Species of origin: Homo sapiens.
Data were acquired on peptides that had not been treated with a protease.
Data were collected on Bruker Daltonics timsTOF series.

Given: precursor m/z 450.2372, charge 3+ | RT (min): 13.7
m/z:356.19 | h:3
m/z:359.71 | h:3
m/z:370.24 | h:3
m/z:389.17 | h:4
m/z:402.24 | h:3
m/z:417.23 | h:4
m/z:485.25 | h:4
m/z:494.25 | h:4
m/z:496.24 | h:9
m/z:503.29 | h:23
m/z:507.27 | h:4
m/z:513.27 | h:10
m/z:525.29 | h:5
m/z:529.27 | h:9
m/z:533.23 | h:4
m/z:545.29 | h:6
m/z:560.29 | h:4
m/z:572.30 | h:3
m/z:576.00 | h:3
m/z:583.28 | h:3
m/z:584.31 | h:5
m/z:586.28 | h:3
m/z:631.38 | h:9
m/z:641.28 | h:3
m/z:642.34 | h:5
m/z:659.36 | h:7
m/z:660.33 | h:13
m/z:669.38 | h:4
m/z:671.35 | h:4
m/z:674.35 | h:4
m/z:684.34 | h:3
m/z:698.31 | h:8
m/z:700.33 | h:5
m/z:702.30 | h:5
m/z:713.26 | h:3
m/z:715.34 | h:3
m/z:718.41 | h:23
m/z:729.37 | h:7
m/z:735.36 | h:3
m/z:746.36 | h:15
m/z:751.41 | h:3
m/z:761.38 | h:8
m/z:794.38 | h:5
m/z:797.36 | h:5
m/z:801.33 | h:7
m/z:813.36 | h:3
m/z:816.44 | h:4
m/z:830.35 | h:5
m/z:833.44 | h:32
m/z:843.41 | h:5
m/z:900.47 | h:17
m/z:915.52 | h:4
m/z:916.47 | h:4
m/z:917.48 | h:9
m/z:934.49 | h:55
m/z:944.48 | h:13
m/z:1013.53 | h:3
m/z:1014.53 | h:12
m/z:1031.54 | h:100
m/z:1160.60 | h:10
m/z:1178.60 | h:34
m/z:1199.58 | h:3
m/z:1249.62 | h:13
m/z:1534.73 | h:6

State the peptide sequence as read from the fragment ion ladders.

The precursor ion at m/z 450.2372 carries charge 3+, so its neutral mass is 1347.690 Da.

Take water plus a proton (19.018) as the start and read the y series from the C-terminus:
y? 402.24: +383.22 = a gap, left open
y? 503.29: +101.05 = T
y? 631.38: +128.09 = K
y? 718.41: +87.03 = S
y? 833.44: +115.03 = D
y? 934.49: +101.05 = T
y? 1031.54: +97.05 = P
y? 1178.60: +147.06 = F
y? 1249.62: +71.02 = A
Between the last y ion and the whole peptide (MH+): 99.08 = V

Sequence with mass gaps: VAFPTDSKT<383.22>.

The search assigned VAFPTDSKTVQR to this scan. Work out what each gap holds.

The gap of 383.22 is VQR, calculated 383.228.
Its calculated mass is 1347.715 Da, and the precursor gives 1347.690.

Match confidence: 0.90
Marked peaks: [(402.24, "y3"), (503.29, "y4"), (631.38, "y5"), (718.41, "y6"), (359.71, "y6++"), (833.44, "y7"), (417.23, "y7++"), (934.49, "y8"), (1031.54, "y9"), (1178.60, "y10"), (1249.62, "y11"), (916.47, "y8-H2O"), (1013.53, "y9-H2O"), (1014.53, "y9-NH3"), (507.27, "y9-H2O++"), (1160.60, "y10-H2O"), (700.33, "b7-H2O")]